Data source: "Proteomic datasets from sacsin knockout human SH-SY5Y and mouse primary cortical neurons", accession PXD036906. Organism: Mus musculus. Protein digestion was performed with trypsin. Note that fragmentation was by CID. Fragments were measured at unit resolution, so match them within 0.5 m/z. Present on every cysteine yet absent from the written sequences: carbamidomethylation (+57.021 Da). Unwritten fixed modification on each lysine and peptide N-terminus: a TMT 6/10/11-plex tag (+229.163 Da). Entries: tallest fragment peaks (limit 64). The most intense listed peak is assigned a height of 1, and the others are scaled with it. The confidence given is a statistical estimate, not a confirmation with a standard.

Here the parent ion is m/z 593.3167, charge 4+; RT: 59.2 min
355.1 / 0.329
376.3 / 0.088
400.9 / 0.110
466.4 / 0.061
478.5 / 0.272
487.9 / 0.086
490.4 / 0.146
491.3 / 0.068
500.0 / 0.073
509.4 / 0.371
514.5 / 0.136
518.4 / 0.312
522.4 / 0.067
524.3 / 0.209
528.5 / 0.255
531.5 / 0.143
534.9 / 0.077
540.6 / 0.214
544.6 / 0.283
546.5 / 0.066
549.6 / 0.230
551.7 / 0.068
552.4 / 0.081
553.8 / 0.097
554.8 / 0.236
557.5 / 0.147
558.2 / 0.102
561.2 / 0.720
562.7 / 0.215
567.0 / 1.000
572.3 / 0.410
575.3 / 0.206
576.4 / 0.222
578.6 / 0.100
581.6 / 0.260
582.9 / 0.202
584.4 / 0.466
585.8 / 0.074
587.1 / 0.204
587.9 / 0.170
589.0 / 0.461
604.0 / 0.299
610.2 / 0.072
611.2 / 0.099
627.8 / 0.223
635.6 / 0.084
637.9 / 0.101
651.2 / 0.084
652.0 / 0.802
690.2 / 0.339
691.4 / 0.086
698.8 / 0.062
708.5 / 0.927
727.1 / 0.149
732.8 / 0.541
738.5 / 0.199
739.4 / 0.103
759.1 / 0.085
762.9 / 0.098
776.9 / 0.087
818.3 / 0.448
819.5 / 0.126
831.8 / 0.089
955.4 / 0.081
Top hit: EKEESLQLHQEAWER (high, 99%)
Mods: only the fixed ones | Molecular formula: C98[13C]8H166N26[15N]2O33 | Mass error: -0.2 ppm | From protein: Regulator of nonsense transcripts 2 (Upf2, A2AT37) | Protein positions: 122-136 | Organism: Mus musculus | Observed mass: 2369.238 Da | Residues the ladder does not order: E1-E3, L6-Q7, A12-E14
Labelled peaks: {"466.4": "y11^3+", "478.5": "y7^2+", "487.9": "b4^2+", "509.4": "y12^3+", "518.4": "b9^3+", "531.5": "b5^2+", "534.9": "y8^2+", "561.2": "y4", "589.0": "p-H2O^4+", "652.0": "b7^2+", "690.2": "y5", "698.8": "y11^2+", "708.5": "b8^2+", "732.8": "b14^3+", "776.9": "b9^2+", "818.3": "y6", "819.5": "y6 13C", "955.4": "y7"}